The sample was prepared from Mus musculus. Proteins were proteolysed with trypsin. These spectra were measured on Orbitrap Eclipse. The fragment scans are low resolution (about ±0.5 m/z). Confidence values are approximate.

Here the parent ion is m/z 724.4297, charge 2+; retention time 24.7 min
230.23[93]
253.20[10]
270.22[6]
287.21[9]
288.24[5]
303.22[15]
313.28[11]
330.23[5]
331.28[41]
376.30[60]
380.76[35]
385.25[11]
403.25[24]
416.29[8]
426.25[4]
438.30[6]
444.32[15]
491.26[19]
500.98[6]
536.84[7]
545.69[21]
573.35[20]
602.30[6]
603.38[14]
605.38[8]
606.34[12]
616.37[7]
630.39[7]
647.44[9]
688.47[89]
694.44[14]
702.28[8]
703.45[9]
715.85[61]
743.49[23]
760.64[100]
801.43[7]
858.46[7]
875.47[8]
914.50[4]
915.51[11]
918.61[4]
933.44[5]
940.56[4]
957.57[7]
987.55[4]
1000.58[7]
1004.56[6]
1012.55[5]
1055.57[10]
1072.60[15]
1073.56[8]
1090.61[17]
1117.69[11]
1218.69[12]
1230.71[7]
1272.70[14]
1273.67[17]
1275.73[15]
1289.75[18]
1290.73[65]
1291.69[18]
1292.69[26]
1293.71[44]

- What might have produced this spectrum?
  [+229.1629]-TIEDLRDK[+229.1629], high

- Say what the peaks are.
  760.64	y4
688.47	b4
715.85	precursor-H2O++
376.30	y1
331.28	b1
380.76	y4++
743.49	y4-NH3
573.35	b3
491.26	y2
444.32	b2
1072.60	b7
303.22	a1
1117.69	y7
1055.57	b7-NH3
647.44	y3
875.47	y5
1073.56	b7 M+1
416.29	a2
630.39	y3-NH3
536.84	b7++
858.46	y5-NH3
801.43	b5
957.57	b6
438.30	y5++
1004.56	y6
987.55	y6-NH3
426.25	b2-H2O
940.56	b6-NH3